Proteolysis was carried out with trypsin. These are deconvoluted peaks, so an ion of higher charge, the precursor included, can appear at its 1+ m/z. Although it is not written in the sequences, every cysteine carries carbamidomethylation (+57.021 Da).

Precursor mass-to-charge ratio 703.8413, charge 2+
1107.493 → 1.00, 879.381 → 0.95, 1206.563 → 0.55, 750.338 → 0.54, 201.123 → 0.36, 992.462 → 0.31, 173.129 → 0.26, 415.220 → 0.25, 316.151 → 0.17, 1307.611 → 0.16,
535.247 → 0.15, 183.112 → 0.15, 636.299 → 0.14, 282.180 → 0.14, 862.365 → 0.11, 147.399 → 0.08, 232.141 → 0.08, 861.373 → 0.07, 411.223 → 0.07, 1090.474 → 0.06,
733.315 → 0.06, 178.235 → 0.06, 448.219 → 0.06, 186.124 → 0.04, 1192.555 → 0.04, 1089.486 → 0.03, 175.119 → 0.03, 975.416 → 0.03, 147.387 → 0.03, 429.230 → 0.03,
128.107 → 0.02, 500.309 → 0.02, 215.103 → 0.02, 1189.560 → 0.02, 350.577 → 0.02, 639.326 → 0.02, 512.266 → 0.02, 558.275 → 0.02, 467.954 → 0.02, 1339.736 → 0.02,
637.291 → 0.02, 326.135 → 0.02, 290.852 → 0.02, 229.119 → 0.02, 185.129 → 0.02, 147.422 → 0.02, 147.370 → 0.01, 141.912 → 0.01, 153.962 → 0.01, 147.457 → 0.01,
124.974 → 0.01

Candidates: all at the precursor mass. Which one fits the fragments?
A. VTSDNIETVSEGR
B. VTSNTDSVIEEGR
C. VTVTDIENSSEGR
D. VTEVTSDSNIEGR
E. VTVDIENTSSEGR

Answer: E

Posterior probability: 99%
Ion assignments: 173.129 [a2] | 175.119 [y1] | 183.112 [b2-H2O] | 201.123 [b2] | 215.103 [int VD] | 229.119 [int DI] | 232.141 [y2] | 282.180 [b3-H2O] | 316.151 [int TVD] | 415.220 [b4] | 448.219 [y4] | 535.247 [y5] | 636.299 [y6] | 733.315 [y7-NH3] | 750.338 [y7] | 861.373 [y8-H2O] | 879.381 [y8] | 992.462 [y9] | 1089.486 [y10-H2O] | 1090.474 [y10-NH3] | 1107.493 [y10] | 1206.563 [y11] | 1307.611 [y12]